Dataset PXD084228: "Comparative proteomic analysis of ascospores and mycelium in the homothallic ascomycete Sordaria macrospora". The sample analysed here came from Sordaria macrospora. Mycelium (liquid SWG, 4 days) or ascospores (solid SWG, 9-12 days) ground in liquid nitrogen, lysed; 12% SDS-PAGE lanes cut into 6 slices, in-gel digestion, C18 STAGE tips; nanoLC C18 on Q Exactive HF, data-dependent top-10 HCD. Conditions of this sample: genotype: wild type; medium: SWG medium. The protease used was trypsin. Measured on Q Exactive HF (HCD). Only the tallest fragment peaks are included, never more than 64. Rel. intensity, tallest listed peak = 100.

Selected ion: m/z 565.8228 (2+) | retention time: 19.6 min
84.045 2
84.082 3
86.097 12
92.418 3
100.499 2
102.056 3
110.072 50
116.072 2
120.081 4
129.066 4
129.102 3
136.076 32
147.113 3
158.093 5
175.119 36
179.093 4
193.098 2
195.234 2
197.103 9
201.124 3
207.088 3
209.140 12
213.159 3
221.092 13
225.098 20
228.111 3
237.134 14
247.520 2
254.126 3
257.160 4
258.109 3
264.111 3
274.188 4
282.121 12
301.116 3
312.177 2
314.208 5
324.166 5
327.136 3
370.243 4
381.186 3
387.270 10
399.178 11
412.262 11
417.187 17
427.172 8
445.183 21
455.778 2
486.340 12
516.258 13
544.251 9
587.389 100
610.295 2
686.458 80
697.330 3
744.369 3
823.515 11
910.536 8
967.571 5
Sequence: YGSHVTVLVR
Confidence: 99%
PTMs: none
Formula: C51H83N15O14
Error: +5.9 ppm
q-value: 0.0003
Source protein: Thioredoxin reductase (SMACR_01623, A0A8S9A557)
Measured neutral mass: 1129.631 Da
Peaks accounted for:
ion	m/z
imm L/I	86.097
imm H	110.072
imm Y	136.076
y1-NH3	158.093
y1	175.119
a2	193.098
int SH-CO	197.103
int VT	201.124
int SH-H2O	207.088
int HV-CO	209.140
int VL	213.159
b2	221.092
int SH	225.098
int HV	237.134
y2-NH3	257.160
int GSH-H2O	264.111
y2	274.188
int GSH	282.121
int TVL	314.208
int SHV	324.166
y3-NH3	370.243
int GSHV	381.186
y3	387.270
y7^2	412.262
a4	417.187
b4-H2O	427.172
b4	445.183
y8^2	455.778
y4	486.340
a5	516.258
b5	544.251
y5	587.389
y6	686.458
b7	744.369
y7	823.515
y9	967.571